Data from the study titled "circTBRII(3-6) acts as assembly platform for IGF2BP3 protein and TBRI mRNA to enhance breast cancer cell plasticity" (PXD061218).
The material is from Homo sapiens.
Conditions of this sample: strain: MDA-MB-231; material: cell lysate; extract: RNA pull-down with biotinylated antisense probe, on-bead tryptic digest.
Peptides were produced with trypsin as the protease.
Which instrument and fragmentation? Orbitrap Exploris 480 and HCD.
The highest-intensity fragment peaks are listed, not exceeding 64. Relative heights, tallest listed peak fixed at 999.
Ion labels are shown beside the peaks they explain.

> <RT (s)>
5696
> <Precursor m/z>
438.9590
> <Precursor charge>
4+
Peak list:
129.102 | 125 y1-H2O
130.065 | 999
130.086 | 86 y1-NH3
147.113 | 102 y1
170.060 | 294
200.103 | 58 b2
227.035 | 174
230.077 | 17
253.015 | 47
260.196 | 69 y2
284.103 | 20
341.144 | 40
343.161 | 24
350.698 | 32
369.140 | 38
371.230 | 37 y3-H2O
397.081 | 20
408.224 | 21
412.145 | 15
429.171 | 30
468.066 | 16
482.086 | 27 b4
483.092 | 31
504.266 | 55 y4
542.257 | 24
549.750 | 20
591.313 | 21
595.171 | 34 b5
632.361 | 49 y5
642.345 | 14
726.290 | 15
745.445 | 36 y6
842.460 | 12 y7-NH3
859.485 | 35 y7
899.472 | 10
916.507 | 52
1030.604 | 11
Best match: AQNDLIWNIKDELK with an iron(III) ion in place of three protons (+52.911 Da); the site is not settled
Confidence: good, 90%
Source protein: Poly [ADP-ribose] polymerase 1 (PARP1, P09874)
Residues: 240-253
Organism: Homo sapiens
Observed mass: 1751.807 Da